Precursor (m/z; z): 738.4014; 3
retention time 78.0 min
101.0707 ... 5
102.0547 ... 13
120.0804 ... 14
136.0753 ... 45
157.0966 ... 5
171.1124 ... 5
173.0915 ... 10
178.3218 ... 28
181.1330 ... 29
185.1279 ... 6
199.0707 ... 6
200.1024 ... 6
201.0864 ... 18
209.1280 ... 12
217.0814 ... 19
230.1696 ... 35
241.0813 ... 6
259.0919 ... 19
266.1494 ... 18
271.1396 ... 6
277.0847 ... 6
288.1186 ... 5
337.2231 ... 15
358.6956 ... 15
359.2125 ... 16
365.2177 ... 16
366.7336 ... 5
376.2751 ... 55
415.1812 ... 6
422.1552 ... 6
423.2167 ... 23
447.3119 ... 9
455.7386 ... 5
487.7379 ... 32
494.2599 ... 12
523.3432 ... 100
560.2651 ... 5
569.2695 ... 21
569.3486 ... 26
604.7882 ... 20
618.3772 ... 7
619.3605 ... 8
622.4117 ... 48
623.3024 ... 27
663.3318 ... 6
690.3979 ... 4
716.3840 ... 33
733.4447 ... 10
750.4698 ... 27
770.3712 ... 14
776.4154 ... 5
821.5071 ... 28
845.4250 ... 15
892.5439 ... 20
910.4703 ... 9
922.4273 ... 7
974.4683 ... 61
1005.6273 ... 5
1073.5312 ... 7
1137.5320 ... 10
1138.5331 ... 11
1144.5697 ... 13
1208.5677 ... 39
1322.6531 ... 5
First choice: (+229.16)-EPLM(+15.99)EEYAIAAQVFK(+229.16) 99%
Theoretical neutral mass: 2212.1855 Da | Precursor error: -1.4 ppm | Matched intensity: 62% | Neutral mass: 2212.182 Da
Peak labels:
101.0707 ... 5 Imm-Q
102.0547 ... 13 Imm-E
120.0804 ... 14 Imm-F
136.0753 ... 45 Imm-Y
157.0966 ... 5 unassigned
171.1124 ... 5 unassigned
173.0915 ... 10 unassigned
178.3218 ... 28 unassigned
181.1330 ... 29 unassigned
185.1279 ... 6 int AI
199.0707 ... 6 unassigned
200.1024 ... 6 int AQ
201.0864 ... 18 unassigned
209.1280 ... 12 unassigned
217.0814 ... 19 unassigned
230.1696 ... 35 whole tag
241.0813 ... 6 int EE-H2O
259.0919 ... 19 int EE
266.1494 ... 18 unassigned
271.1396 ... 6 int AAQ
277.0847 ... 6 int M(+15.99)E
288.1186 ... 5 unassigned
337.2231 ... 15 unassigned
358.6956 ... 15 unassigned
359.2125 ... 16 b1
365.2177 ... 16 unassigned
366.7336 ... 5 unassigned
376.2751 ... 55 y1
415.1812 ... 6 unassigned
422.1552 ... 6 int EEY
423.2167 ... 23 unassigned
447.3119 ... 9 unassigned
455.7386 ... 5 unassigned
487.7379 ... 32 unassigned
494.2599 ... 12 unassigned
523.3432 ... 100 y2
560.2651 ... 5 unassigned
569.2695 ... 21 unassigned
569.3486 ... 26 b3
604.7882 ... 20 unassigned
618.3772 ... 7 unassigned
619.3605 ... 8 unassigned
622.4117 ... 48 y3
623.3024 ... 27 unassigned
663.3318 ... 6 unassigned
690.3979 ... 4 unassigned
716.3840 ... 33 b4
733.4447 ... 10 y4-NH3
750.4698 ... 27 y4
770.3712 ... 14 unassigned
776.4154 ... 5 unassigned
821.5071 ... 28 y5
845.4250 ... 15 b5
892.5439 ... 20 y6
910.4703 ... 9 b6-CH4SO
922.4273 ... 7 unassigned
974.4683 ... 61 b6
1005.6273 ... 5 y7
1073.5312 ... 7 b7-CH4SO
1137.5320 ... 10 b7
1138.5331 ... 11 b7 13C
1144.5697 ... 13 b8-CH4SO
1208.5677 ... 39 b8
1322.6531 ... 5 unassigned

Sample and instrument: Source organism: Mus musculus. Recorded for this sample: strain: C57BL/6J; material: quadriceps muscle; extract: TiO2 phosphopeptide enrichment (acetyl-lysine flow-through); sex: female; mixed groups: young, aged, aged + Corylin, pooled reference. Protein cleavage by trypsin. Spectra were acquired on Orbitrap Fusion Lumos.